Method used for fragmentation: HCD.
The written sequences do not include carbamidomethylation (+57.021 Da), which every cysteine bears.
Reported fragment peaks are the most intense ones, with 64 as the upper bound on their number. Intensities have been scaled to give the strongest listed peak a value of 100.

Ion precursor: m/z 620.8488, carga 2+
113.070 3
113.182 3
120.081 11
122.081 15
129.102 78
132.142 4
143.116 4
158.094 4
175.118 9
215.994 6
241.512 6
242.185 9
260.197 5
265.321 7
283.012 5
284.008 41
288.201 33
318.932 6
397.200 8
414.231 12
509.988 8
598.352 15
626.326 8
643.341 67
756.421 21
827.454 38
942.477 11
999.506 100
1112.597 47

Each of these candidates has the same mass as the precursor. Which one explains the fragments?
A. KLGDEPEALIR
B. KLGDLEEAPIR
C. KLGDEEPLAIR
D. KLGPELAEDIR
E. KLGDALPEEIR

Select E (KLGDALPEEIR). How many b and y ions does each candidate match? 8 for A, 8 for B, 8 for C, 6 for D and 11 for E.

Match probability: 99%
Peak assignments: {"y(1)": 175.12, "y(2)": 288.20, "y(5)": 643.34, "y(6)": 756.42, "y(7)": 827.45, "y(8)": 942.48, "y(9)": 999.51, "y(10)": 1112.60, "b(2)": 242.19, "b(4)": 414.23, "b(6)": 598.35, "y(1)-NH3": 158.09}